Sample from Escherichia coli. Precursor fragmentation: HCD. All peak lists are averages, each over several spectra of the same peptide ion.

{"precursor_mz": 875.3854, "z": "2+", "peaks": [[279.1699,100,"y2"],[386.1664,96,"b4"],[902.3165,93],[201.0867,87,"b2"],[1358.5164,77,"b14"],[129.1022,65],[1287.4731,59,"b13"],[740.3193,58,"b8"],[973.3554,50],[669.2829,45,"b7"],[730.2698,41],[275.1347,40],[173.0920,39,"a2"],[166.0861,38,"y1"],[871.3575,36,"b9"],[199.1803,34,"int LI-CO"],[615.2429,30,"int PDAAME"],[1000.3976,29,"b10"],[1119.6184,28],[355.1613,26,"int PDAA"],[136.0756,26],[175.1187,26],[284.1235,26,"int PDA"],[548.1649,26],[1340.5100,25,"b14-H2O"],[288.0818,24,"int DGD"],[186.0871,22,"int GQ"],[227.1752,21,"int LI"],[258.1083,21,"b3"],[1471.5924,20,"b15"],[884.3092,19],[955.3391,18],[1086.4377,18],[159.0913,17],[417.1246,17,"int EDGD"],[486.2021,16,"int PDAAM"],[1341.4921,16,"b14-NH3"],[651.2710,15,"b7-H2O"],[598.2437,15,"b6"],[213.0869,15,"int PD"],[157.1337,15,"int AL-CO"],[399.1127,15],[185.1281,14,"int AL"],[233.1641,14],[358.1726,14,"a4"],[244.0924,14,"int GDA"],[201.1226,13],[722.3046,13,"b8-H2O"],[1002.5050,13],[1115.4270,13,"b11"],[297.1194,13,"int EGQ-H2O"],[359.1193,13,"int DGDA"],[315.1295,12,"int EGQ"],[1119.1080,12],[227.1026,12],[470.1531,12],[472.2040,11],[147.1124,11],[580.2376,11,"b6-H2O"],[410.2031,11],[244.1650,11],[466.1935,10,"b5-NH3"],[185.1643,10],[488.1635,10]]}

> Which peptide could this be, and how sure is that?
{"AEGQPDAAMEDGDALIF": "confident, 99%"}

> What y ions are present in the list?
y1 and y2.

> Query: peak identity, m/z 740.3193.
The signal at m/z 740.3193 is annotated b8: the first 8 residues (AEGQPDAA), charge 1+.

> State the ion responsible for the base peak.
The ion y2 gives the peak at m/z 279.1699; it corresponds to the last 2 residues (IF), charge 1+.

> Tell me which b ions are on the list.
b2, b3, b4, b6, b7, b8, b9, b10, b11, b13, b14 and b15.